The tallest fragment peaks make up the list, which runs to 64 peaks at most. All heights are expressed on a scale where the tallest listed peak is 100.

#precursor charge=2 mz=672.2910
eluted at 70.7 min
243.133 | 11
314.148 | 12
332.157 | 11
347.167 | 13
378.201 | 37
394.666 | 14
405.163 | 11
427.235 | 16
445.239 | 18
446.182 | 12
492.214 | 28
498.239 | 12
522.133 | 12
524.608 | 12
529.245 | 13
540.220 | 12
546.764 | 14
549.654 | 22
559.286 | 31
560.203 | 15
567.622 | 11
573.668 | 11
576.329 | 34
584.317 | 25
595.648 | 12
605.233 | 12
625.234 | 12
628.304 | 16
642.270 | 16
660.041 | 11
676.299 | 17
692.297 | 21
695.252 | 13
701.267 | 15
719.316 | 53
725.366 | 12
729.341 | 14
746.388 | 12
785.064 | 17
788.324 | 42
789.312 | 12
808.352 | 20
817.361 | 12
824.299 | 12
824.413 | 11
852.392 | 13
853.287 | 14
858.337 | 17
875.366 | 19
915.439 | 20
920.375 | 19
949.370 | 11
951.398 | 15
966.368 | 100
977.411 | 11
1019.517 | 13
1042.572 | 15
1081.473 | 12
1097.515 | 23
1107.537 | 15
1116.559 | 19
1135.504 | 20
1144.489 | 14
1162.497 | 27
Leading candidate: SC(cam)PFSLNC(cam)PVY, low, 50% / none of these, low, 50%
Peak assignments:
mz,ion
966.368,b8
719.316,internal PFSLNC(cam)
788.324,b7-18
378.201,y3
559.286,internal PFSLN
1162.497,b10
692.297,b6
445.239,internal PFSL
1144.489,b10-18
852.392,y7
789.312,b7-17
314.148,internal PFS-18
949.370,b8-17
332.157,internal PFS

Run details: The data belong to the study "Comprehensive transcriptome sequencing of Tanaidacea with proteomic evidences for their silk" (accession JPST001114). Source species: Zeuxo ezoensis. Digestion: trypsin. Recorded on timsTOF Pro.